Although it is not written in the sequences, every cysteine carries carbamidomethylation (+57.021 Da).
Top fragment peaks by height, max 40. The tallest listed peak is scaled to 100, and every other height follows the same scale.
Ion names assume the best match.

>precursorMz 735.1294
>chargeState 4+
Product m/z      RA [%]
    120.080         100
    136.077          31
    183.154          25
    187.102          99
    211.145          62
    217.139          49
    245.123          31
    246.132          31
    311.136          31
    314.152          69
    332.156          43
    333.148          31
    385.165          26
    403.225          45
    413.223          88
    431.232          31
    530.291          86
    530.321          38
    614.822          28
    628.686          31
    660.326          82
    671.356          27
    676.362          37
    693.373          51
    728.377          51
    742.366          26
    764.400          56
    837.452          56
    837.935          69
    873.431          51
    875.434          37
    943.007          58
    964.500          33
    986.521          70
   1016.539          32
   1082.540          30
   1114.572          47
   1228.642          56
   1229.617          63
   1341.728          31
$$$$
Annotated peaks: y6 = 660.326, y8 = 873.431, y9 = 986.521, y10 = 1114.572, y11 = 1228.642, y11^2 = 614.822, y12 = 1341.728, y12^2 = 671.356, y13^2 = 728.377, internal PFS = 332.156, internal PFSVV = 530.291, imm(F) = 120.080, imm(Y) = 136.077
Assignment: DVPFSVVYFPLFANLNQLGRPASEEK
How sure: 90%
Next best: n/a
PTMs: none | Precursor error: -6.4 ppm | Matched intensity: 36% | Bond coverage: 7 of 25 | Protein's organism: Homo sapiens | Neutral mass: 2936.488 Da

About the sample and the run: Sample organism: Homo sapiens. Experimental condition: strain: 414C2 induced pluripotent stem cell line; material: cells. The digest was prepared with trypsin. Instrument for these spectra: TripleTOF 5600.